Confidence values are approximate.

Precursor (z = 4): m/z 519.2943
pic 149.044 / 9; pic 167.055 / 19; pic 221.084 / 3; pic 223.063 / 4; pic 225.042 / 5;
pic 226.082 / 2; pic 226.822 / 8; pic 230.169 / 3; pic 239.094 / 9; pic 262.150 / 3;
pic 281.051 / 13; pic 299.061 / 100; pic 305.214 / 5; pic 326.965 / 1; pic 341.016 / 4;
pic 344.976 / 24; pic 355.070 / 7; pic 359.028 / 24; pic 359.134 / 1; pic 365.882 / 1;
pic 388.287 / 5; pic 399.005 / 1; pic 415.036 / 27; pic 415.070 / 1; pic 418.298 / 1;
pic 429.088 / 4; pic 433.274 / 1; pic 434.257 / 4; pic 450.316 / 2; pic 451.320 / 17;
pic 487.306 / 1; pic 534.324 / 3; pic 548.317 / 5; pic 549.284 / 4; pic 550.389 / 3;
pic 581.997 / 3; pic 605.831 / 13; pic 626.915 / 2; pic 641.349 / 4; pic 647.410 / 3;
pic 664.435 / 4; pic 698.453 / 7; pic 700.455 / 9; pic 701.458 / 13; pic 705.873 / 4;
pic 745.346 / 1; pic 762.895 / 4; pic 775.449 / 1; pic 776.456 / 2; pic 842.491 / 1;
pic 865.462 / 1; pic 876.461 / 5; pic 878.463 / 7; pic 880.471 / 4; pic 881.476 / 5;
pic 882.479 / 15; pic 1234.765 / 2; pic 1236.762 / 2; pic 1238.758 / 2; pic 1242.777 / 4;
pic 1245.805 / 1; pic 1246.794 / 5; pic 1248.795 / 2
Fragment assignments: 451.320: y1, 550.389: y2, 664.435: y3, 434.257: b1, 549.284: b2, 548.317: b4²⁺, 605.831: b5²⁺, 641.349: b6²⁺, 705.873: b7²⁺, 762.895: b8²⁺, 647.410: y3-NH3, 776.456: y4-NH3, 305.214: tag ion
Candidates, best first: {"[TMTpro]-EDNK[TMTpro]DAENVK[TMTpro]": "almost certain, 99%"}
Mods: a TMTpro tag on the N-terminus, a TMTpro tag on K4 and a TMTpro tag on K10 | Theoretical neutral mass: 2073.1524 Da | Precursor mass error: -2.1 ppm | Share of listed intensity explained: 16% | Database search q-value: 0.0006 | Observed mass: 2073.148 Da | Residues whose order the peaks leave open: N3-K4

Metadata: Cleavage enzyme: trypsin. Which instrument? Orbitrap Fusion Lumos.